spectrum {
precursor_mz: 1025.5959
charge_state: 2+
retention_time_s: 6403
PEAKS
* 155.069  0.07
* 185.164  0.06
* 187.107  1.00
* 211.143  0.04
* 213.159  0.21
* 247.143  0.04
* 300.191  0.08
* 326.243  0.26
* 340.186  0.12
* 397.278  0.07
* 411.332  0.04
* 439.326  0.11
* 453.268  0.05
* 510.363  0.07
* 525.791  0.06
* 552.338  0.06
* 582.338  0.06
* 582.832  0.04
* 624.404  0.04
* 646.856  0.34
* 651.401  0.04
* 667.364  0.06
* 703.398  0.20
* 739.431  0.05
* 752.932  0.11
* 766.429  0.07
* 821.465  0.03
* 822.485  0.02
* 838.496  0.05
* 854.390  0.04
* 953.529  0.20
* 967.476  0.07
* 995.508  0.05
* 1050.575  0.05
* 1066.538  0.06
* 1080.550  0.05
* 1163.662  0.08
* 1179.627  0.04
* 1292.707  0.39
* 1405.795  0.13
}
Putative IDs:
1) LVLIANDVDPIELVVFLPA [0.99]
Mods: none
Calculated monoisotopic mass: 2049.1762 Da
Neutral mass: 2049.177 Da
Termini: one end was not made by the enzyme
Matched peaks: y(2) (187.107), y(3) (300.191), b(2) (213.159), b(3) (326.243), b(4) (439.326), b(5) (510.363), b(6) (624.404), b(7) (739.431), b(8) (838.496), b(9) (953.529), b(10) (1050.575), b(11) (1163.662), b(12) (1292.707), b(13) (1405.795), a(2) (185.164), a(4) (411.332), internal PI (211.143), internal VF (247.143), internal PIE (340.186), internal VLIA (397.278), internal PIEL (453.268), internal PIELV (552.338), internal PIELVV (651.401)

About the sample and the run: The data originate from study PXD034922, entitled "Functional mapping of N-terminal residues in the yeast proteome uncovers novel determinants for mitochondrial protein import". Sample: Saccharomyces cerevisiae. Conditions of this sample: strain: BY4741; material: cells; genotype: MAK3-protein A tagged; treatment: bait Mak3p (NatC); extract: IgG affinity purification of translating ribosomes (sel-TRAP). The peptides come from proteins digested with trypsin. The measurements used Q Exactive as the mass spectrometer and HCD for fragmentation.